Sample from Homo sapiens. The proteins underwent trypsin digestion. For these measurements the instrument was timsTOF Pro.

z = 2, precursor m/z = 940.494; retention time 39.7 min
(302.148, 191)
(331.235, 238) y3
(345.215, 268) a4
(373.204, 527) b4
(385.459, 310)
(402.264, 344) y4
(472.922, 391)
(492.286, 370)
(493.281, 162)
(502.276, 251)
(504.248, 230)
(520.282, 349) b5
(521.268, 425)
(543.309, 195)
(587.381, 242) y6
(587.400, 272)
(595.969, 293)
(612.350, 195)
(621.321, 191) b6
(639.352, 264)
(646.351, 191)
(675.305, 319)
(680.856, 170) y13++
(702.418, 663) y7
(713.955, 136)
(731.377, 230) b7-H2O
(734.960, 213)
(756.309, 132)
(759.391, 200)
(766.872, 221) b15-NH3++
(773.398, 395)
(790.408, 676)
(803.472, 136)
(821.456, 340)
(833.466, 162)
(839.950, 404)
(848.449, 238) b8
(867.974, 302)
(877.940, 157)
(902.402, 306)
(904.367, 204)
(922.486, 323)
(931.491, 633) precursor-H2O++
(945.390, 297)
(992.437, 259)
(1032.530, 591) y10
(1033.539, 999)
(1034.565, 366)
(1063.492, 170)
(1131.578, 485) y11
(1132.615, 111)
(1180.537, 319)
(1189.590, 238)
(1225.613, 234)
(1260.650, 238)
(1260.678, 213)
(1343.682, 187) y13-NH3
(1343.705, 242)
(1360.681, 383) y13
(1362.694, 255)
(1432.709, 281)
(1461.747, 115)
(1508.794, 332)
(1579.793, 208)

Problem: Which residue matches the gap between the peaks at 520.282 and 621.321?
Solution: The gap amounts to 101.039; the matching residue is threonine (T) at residue mass 101.048.

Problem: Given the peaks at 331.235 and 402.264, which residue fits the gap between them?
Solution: That is a gap of 71.029, so it matches alanine (A) (residue mass 71.037).

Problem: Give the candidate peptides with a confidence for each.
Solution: TTVAFTQVNSEDKGALAK (0.99)